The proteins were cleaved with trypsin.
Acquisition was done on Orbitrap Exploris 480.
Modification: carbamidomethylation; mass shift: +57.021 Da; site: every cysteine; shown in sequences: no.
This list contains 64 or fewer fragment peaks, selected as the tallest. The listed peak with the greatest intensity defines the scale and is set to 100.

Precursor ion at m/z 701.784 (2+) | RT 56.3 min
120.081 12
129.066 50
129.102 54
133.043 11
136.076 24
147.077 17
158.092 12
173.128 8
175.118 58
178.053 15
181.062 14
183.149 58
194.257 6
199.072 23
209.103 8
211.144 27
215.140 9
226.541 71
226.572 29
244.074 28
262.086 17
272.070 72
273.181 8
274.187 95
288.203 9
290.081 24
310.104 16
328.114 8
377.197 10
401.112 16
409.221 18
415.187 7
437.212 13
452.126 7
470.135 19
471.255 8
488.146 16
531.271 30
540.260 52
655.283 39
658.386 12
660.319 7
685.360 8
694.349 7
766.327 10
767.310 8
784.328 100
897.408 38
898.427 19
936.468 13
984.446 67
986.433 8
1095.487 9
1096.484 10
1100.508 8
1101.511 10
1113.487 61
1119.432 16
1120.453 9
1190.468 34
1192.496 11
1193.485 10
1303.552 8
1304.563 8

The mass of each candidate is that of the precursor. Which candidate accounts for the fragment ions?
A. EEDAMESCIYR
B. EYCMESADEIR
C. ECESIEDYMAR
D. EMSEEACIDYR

Answer: C
b and y ions matched in the spectrum: 1 for A, 2 for B, 9 for C and 1 for D.

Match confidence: 99%
Labelled peaks: 175.118 -> y1 +R, 377.197 -> y3 +MA, 540.260 -> y4 +Y, 655.283 -> y5 +D, 784.328 -> y6 +E, 897.408 -> y7 +I, 984.446 -> y8 +S, 1113.487 -> y9 +E, 290.081 -> b2 +EC, 158.092 -> y1-NH3, 766.327 -> y6-H2O, 767.310 -> y6-NH3, 1095.487 -> y9-H2O, 272.070 -> b2-H2O, 401.112 -> b3-H2O, 488.146 -> b4-H2O, 262.086 -> a2, 133.043 -> immonium C(cam), 136.076 -> immonium Y, 1096.484 -> y9-H2O isotope